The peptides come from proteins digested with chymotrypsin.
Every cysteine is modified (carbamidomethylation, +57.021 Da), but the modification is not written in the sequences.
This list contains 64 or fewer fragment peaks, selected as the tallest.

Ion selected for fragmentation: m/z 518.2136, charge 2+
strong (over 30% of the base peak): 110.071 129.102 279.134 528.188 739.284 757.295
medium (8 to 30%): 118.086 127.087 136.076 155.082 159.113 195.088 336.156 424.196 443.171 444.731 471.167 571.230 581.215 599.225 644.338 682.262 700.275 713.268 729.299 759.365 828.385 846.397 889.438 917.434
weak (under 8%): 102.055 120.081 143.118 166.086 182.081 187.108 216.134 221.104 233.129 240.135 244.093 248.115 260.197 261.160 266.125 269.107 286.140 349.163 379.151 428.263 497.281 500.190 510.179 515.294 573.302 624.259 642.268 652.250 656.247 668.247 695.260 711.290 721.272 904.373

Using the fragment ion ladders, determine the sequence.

The 2+ precursor ion, m/z 518.2136, has neutral mass 1034.413 Da.

In the y series, reading runs from the C-terminus and begins at water plus a proton (19.018):
y1 182.081: +163.063 = Y
y2 279.134: +97.053 = P
y3 336.156: +57.022 = G
Taking the last y ion from MH+ leaves 699.26 = a stretch that the mass alone does not identify

b ions, from the N-terminus, starting at a proton (1.007):
b? 471.167: +470.160 = a stretch that the mass alone does not identify
b? 528.188: +57.021 = G
b? 599.225: +71.037 = A
b? 700.275: +101.050 = T
b? 757.295: +57.020 = G
Taking water and the last b ion from MH+ leaves 260.11 = a gap that may be L/I + M(+15.99), or P + Y (this step gives no order)

From these steps alone: (470.160 Da)GATGPY.

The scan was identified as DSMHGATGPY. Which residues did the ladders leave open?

470.160: DSMH, 470.158 by calculation
Its calculated mass is 1034.413 Da, and the precursor gives 1034.413.

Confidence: 99%
Ions assigned:
ion	m/z
y1	182.081
y2	279.134
y3	336.156
b4	471.167
b5	528.188
b6	599.225
b7	700.275
b8	757.295
b8^2	379.151
b5-H2O	510.179
b6-H2O	581.215
b7-H2O	682.262
b8-H2O	739.284
a4	443.171
a5	500.190
a6	571.230
a8	729.299
internal GP-CO	127.087
internal GP	155.082
internal HG	195.088
internal HGA	266.125
internal MH	269.107
immonium H	110.071
immonium Y	136.076